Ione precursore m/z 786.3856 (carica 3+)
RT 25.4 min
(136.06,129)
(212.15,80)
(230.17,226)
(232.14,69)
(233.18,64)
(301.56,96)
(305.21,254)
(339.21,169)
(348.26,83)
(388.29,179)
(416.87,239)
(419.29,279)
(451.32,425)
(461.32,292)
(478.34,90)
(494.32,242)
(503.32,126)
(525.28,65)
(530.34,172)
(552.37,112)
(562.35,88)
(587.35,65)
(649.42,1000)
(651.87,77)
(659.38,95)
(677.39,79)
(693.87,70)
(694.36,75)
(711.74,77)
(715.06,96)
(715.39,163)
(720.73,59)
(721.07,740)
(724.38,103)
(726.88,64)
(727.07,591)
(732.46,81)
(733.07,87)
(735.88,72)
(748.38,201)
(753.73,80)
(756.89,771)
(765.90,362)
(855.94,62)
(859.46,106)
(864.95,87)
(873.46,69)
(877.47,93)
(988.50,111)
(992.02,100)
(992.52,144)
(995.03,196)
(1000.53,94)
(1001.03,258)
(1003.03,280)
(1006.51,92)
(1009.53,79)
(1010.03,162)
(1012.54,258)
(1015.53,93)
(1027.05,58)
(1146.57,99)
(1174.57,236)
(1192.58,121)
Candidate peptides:
1. [TMTpro]-RS[Phospho]EAEEGEVRT[Phospho]PTK[TMTpro], 80%
2. [TMTpro]-RSEAEEGEVRT[Phospho]PT[Phospho]K[TMTpro], 20%
Same sequence; the site is what is uncertain.
Protein: Band 4.1-like protein 1 (Epb41l1, Q9Z2H5)
Measured neutral mass: 2356.135 Da
Explained peaks for the first candidate:
(136.06,129) (?)
(212.15,80) (?)
(230.17,226) (?)
(232.14,69) (?)
(233.18,64) (?)
(301.56,96) (?)
(305.21,254) (whole tag)
(339.21,169) (?)
(348.26,83) (?)
(388.29,179) (?)
(416.87,239) (?)
(419.29,279) (?)
(451.32,425) (y1)
(461.32,292) (b1)
(478.34,90) (?)
(494.32,242) (y6-H3PO4²⁺)
(503.32,126) (?)
(525.28,65) (?)
(530.34,172) (b2-H3PO4)
(552.37,112) (y2)
(562.35,88) (?)
(587.35,65) (y8-H3PO4²⁺)
(649.42,1000) (y3)
(651.87,77) (y9-H3PO4²⁺)
(659.38,95) (b3-H3PO4)
(677.39,79) (?)
(693.87,70) (?)
(694.36,75) (?)
(711.74,77) (?)
(715.06,96) (?)
(715.39,163) (?)
(720.73,59) (?)
(721.07,740) (?)
(724.38,103) (?)
(726.88,64) (?)
(727.07,591) (?)
(732.46,81) (y4-H3PO4)
(733.07,87) (?)
(735.88,72) (?)
(748.38,201) (?)
(753.73,80) (precursor-H3PO4³⁺)
(756.89,771) (?)
(765.90,362) (?)
(855.94,62) (?)
(859.46,106) (b5-H3PO4)
(864.95,87) (?)
(873.46,69) (?)
(877.47,93) (?)
(988.50,111) (b6-H3PO4)
(992.02,100) (?)
(992.52,144) (?)
(995.03,196) (?)
(1000.53,94) (?)
(1001.03,258) (?)
(1003.03,280) (?)
(1006.51,92) (?)
(1009.53,79) (?)
(1010.03,162) (?)
(1012.54,258) (?)
(1015.53,93) (?)
(1027.05,58) (?)
(1146.57,99) (?)
(1174.57,236) (b8-H3PO4)
(1192.58,121) (?)

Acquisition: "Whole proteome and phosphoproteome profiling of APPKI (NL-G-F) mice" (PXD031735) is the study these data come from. Taxon: Mus musculus. The sample: material: brain. Protease: trypsin. Instrument: Q Exactive HF, HCD.